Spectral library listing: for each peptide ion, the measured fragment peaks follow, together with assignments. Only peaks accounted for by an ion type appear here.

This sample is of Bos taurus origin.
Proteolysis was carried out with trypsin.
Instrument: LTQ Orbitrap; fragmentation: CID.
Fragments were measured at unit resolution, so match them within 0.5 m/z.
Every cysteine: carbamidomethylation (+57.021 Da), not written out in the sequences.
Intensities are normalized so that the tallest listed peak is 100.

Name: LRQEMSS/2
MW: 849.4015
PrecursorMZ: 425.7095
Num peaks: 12
193.0 12 y2
253.2 5 b2-NH3
270.2 3 b2
373.3 34 b6(2+)
381.4 2 b3-NH3
398.6 11 b3
399.6 4 b3 iso1
527.3 23 b4
563.4 3 y5-H2O
658.5 100 b5
659.5 9 b5 iso1
745.5 39 b6
Match confidence: 95%

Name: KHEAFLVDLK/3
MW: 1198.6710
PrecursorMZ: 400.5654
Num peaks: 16
147.1 3 y1
260.2 38 y2
266.2 4 b2
307.2 6 b5(2+)
363.9 13 b6(2+)
367.8 4 y6(2+)
375.2 7 y3
470.9 100 b8(2+)
474.3 22 y4
475.4 5 y4 iso1
587.4 11 y5
588.5 4 y5 iso1
596.4 8 b5-NH3
597.5 2 b5-NH3 iso1
613.4 5 b5
734.5 3 y6
Match confidence: 99%